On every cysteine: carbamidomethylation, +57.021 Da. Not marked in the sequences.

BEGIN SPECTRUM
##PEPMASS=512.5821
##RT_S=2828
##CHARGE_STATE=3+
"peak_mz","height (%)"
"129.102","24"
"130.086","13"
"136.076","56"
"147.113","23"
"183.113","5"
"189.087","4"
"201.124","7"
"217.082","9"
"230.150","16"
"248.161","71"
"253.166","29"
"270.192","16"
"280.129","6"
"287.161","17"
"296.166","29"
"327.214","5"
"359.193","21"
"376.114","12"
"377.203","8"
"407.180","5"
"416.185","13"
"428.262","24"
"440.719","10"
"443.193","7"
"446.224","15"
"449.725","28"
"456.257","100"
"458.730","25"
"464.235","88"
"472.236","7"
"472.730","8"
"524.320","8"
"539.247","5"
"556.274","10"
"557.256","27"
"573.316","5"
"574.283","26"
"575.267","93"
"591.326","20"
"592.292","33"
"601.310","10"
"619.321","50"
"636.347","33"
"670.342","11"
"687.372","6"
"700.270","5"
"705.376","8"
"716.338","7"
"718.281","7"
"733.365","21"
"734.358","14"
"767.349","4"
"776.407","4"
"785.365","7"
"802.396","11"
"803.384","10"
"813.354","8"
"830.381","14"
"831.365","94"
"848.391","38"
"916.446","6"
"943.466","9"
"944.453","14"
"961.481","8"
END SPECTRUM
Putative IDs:
1. LRGEYN[-17.0265]DLQSETK: 65%
Observed mass: 1534.724 Da
Peak labels:
ion	m/z
b4+	456.26
b7+	831.37
y5-NH3+	575.27
y4+	464.24
y2+	248.16
imm Y	136.08
b5+	619.32
y5+	592.29
b2-NH3+	253.17
y5-H2O+	574.28
a4+	428.26
y1-H2O+	129.10
y1+	147.11
y3-H2O+	359.19
a5+	591.33
b2+	270.19
y2-H2O+	230.15
y4-H2O+	446.22
b8+	944.45
b7++	416.19
y1-NH3+	130.09
YN[-17.0265]D internal	376.11
y7-H2O+	802.40
b5-H2O+	601.31
y7-NH3+	803.38
SE internal	217.08
y6+	705.38
b7-H2O+	813.35
y3+	377.20
b8++	472.73
b6+	716.34
a8+	916.45
y6-H2O+	687.37
b7-H2O++	407.18
b3+	327.21
SE-CO internal	189.09

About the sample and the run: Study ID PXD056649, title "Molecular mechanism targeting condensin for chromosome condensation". The sample is from Saccharomyces cerevisiae. The sample: material: recombinant full-length Sgo1 with condensin holo-complex; treatment: BS3 crosslinking; extract: gel band, GluC then trypsin digest. Digestion enzyme: trypsin. Run on Orbitrap Fusion Lumos.